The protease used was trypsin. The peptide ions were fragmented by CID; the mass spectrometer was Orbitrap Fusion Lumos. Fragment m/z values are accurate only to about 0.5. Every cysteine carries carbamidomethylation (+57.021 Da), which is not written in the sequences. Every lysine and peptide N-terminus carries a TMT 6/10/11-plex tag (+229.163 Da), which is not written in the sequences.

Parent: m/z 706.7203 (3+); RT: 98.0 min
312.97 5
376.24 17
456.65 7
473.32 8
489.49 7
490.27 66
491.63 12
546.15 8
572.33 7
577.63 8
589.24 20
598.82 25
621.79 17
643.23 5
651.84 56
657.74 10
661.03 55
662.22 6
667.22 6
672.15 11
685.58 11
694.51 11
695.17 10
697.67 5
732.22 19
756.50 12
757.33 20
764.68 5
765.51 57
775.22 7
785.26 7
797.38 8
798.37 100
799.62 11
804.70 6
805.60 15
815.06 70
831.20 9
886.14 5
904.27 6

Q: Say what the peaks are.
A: 376.24 is y1, 490.27 is y2, 589.24 is y3, 775.22 is y5, 904.27 is y6, 661.03 is y10^2, 685.58 is b5, 798.37 is b6, 672.15 is b11^2, 765.51 is b13^2, 815.06 is b14^2, 473.32 is y2-NH3, 572.33 is y3-NH3, 757.33 is y5-H2O, 651.84 is y10-H2O^2, 598.82 is b10-H2O^2, 756.50 is b13-H2O^2

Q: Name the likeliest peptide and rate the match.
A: AAPESIPATFEDAVNK
P(correct): 0.99

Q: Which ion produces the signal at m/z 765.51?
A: m/z 765.51 is due to b13^2, that is, the first 13 residues (AAPESIPATFEDA), charge 2+.

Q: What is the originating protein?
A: NAD-dependent malic enzyme, mitochondrial (Me2, Q99KE1), residues 368 to 383.

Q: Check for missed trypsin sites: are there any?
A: No missed cleavages.

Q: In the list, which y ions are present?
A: y1, y2, y3, y5, y6 and y10.